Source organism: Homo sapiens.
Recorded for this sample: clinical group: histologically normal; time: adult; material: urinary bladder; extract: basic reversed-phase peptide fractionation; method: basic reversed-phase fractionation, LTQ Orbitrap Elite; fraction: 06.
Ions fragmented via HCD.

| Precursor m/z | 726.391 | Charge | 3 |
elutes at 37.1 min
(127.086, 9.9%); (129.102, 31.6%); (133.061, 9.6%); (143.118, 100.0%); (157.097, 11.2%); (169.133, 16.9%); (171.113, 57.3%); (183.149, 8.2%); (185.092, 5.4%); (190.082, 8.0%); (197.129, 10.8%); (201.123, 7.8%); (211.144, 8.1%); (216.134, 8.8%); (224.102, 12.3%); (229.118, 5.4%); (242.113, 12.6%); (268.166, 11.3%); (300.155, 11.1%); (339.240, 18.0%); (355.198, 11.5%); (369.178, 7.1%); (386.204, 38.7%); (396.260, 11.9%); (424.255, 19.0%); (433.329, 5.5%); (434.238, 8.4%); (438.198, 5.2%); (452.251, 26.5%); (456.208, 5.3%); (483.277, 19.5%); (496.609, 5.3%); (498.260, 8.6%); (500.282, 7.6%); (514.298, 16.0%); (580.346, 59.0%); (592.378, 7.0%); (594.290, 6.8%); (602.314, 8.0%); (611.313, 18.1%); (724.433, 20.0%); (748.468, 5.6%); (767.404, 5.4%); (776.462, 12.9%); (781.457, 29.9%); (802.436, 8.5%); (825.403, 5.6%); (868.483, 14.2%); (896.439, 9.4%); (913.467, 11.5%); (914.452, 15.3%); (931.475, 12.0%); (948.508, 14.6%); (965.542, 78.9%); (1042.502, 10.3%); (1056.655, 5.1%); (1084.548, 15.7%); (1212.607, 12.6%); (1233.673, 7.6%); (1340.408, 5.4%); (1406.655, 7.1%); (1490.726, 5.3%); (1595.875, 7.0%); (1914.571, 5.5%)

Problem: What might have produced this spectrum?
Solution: AVESSKPLSNAQPSGPLKPVGN - secure

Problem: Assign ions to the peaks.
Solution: {"133.06": "y1", "190.08": "y2", "386.20": "y4", "514.30": "y5", "724.43": "y7", "781.46": "y8", "868.48": "y9", "965.54": "y10", "483.28": "y10++", "171.11": "b2", "300.16": "b3", "602.31": "b6", "1084.55": "b11", "1212.61": "b12", "948.51": "y10-NH3", "369.18": "b4-H2O", "456.21": "b5-H2O", "498.26": "b10-H2O++", "143.12": "a2", "129.10": "int(VG-CO)", "157.10": "int(VG)", "169.13": "int(PV-CO)", "183.15": "int(PL-CO)", "185.09": "int(PS)", "197.13": "int(PV)", "201.12": "int(LS)", "211.14": "int(PL)", "216.13": "int(SK)", "224.10": "int(PSG-H2O)", "229.12": "int(VE)", "242.11": "int(PSG)", "268.17": "int(GPL)", "339.24": "int(KPL)", "355.20": "int(SGPL)", "396.26": "int(GPLK)", "452.25": "int(PSGPL)", "580.35": "int(PSGPLK)", "592.38": "int(PLKPVG)", "611.31": "int(PLSNAQ)"}

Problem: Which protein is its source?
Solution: Myosin light chain kinase, smooth muscle (MYLK, Q15746), residues 1007 to 1028.

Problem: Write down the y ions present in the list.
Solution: y1, y2, y4, y5, y7, y8, y9 and y10.

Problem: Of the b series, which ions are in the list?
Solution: b2, b3, b6, b11 and b12.

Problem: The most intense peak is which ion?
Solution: At m/z 143.118 the ion is a2, which denotes the first 2 residues (AV), charge 1+, minus CO.